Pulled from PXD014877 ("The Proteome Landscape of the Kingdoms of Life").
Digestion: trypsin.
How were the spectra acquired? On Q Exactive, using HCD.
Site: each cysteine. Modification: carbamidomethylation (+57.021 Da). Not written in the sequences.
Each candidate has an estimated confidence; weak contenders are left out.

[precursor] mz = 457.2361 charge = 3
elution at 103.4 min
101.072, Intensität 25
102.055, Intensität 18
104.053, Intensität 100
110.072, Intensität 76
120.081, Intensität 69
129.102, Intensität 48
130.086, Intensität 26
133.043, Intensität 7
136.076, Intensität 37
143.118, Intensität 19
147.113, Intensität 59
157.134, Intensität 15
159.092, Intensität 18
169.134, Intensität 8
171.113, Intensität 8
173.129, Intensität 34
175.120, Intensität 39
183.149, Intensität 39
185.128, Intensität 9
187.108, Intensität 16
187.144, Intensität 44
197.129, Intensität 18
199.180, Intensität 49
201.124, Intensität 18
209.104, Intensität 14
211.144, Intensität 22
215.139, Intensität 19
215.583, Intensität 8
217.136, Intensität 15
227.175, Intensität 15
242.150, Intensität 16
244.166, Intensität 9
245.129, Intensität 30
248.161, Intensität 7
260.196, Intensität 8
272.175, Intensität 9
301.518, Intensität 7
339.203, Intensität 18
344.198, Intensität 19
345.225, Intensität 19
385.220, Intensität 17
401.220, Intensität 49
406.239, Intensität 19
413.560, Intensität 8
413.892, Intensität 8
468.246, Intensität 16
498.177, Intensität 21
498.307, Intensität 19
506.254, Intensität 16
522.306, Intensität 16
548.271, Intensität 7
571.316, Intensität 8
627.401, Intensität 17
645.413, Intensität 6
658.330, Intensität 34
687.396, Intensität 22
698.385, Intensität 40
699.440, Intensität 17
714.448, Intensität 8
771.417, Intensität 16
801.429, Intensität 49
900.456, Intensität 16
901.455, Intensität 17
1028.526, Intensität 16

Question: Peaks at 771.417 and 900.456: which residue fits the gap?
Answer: Peak-to-peak difference 129.039; matches glutamate (E), residue mass 129.043.

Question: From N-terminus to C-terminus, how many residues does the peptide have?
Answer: 11 residues.

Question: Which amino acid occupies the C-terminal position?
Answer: K (lysine).

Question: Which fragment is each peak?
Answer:
147.113,y1+ +K
248.161,y2+ +T
385.220,y3+ +H
498.307,y4+ +L
658.330,y5+ +C
771.417,y6+ +L
900.456,y7+ +E
1028.526,y8+ +Q
571.316,y9++ +L
413.560,y10+++ +P
129.102,y1-H2O+
130.086,y1-NH3+
506.254,y8-NH3++
339.203,internal PLQ
468.246,internal PLQE
101.072,immonium Q
102.055,immonium E
104.053,immonium M
110.072,immonium H
133.043,immonium C(cam)
413.892,y10+++ iso1
901.455,y7+ iso1

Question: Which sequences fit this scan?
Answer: MPLQELCLHTK, confident, 99%